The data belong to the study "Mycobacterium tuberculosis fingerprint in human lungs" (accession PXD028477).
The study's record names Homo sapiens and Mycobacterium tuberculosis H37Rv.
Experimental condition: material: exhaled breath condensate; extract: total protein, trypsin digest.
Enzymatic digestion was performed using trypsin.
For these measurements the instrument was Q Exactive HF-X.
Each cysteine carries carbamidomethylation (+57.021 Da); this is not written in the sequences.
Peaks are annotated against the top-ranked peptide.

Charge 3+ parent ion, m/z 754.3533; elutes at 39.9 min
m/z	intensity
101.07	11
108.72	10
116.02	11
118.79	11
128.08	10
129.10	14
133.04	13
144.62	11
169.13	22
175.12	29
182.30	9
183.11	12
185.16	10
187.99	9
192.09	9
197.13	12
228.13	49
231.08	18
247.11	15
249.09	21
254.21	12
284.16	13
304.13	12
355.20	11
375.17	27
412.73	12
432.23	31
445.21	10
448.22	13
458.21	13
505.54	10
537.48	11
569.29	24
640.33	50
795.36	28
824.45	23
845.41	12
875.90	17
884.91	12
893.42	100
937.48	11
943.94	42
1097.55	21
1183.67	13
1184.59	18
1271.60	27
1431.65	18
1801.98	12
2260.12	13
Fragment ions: 175.12 (y1 +R), 432.23 (y3 +AW), 569.29 (y4 +H), 640.33 (y5 +A), 824.45 (y7 +AI), 412.73 (y7++), 1097.55 (y10 +GSE), 1184.59 (y11 +S), 1271.60 (y12 +S), 1431.65 (y13 +C), 795.36 (y15++ +SA), 893.42 (y17++ +PV), 943.94 (y18++ +T), 228.13 (b3 +AGV), 375.17 (b4 +M[+15.9949]), 884.91 (y17-NH3++), 458.21 (b5-H2O), 101.07 (a2), 169.13 (internal-PV-CO), 197.13 (internal-PV), 231.08 (internal-M[+15.9949]T-H2O), 247.11 (internal-VM[+15.9949]), 249.09 (internal-M[+15.9949]T), 284.16 (internal-PVS), 304.13 (internal-GVM[+15.9949]), 355.20 (internal-PVSA), 445.21 (internal-VM[+15.9949]TP), 133.04 (immonium C(cam))
Ranked matches:
1) AGVM[+15.9949]TPVSACSSGSEAIAHAWR - very strong
Monoisotopic mass: 2260.0365 Da
Precursor mass error: +0.7 ppm
Matched intensity: 74%
From protein: 3-oxoacyl-[acyl-carrier-protein] synthase 1 (kasA, P9WQD9)
Location: 162-183
Order not shown by the fragments: A1-V3, P6-V7, S8-A9, G13-E15, A16-I17, A20-W21